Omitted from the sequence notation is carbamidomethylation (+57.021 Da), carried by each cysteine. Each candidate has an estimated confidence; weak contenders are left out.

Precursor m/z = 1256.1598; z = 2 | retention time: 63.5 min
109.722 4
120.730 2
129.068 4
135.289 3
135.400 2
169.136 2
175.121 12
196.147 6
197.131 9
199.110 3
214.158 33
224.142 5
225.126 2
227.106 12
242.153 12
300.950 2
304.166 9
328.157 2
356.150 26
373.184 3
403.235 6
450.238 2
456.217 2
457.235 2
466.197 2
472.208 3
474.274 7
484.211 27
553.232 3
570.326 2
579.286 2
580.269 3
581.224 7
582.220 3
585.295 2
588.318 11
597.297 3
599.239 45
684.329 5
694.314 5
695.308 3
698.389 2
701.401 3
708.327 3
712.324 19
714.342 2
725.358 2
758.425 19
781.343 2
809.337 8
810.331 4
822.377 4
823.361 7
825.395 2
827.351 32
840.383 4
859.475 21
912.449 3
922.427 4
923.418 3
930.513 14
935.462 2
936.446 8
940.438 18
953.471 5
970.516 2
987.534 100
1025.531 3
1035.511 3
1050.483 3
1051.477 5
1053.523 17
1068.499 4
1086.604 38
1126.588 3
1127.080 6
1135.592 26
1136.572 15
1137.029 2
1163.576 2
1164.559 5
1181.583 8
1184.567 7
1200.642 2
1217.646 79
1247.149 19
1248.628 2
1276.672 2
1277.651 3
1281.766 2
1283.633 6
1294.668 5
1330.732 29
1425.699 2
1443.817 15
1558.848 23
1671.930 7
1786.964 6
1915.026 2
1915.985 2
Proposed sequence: QIPEEQDIDLIMVGATGLNAVER, probability 99%
Mods: none | Elemental formula: C107H179N29O38S | Calculated monoisotopic mass: 2510.2687 Da | Intensity explained: 77% | Cleavages seen: 19 of 22 | Precursor neutral mass: 2510.305 Da | Order taken from the database: Q1-I2, P3-E5
Peak annotations:
  175.121 y1+
  304.166 y2+
  403.235 y3+
  474.274 y4+
  588.318 y5+
  701.401 y6+
  758.425 y7+
  859.475 y8+
  930.513 y9+
  987.534 y10+
  1086.604 y11+
  1217.646 y12+
  1330.732 y13+
  1443.817 y14+
  1558.848 y15+
  1671.930 y16+
  1786.964 y17+
  1915.026 y18+
  1135.592 y21++
  242.153 b2+
  597.297 b5+
  725.358 b6+
  840.383 b7+
  953.471 b8+
  1068.499 b9+
  1181.583 b10+
  1294.668 b11+
  970.516 y10-NH3+
  1126.588 y21-H2O++
  1127.080 y21-NH3++
  224.142 b2-H2O+
  225.126 b2-NH3+
  450.238 b4-H2O+
  579.286 b5-H2O+
  580.269 b5-NH3+
  708.327 b6-NH3+
  822.377 b7-H2O+
  823.361 b7-NH3+
  935.462 b8-H2O+
  936.446 b8-NH3+
  1050.483 b9-H2O+
  1051.477 b9-NH3+
  1163.576 b10-H2O+
  1164.559 b10-NH3+
  1277.651 b11-NH3+
  214.158 a2+
  1247.149 precursor-H2O++
  129.068 internal GA
  199.110 internal PE-CO
  227.106 internal PE
  356.150 internal PEE
  457.235 internal DIDL
  472.208 internal QDID
  484.211 internal PEEQ
  599.239 internal PEEQD
  712.324 internal PEEQDI

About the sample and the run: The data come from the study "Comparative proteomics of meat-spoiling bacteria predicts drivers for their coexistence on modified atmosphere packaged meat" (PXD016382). Recorded for this sample: material: bacterial cells; medium: meat simulation medium; time: exponential growth phase. For digestion, trypsin was used. Fragment spectra were generated by HCD and measured on Q Exactive HF-X.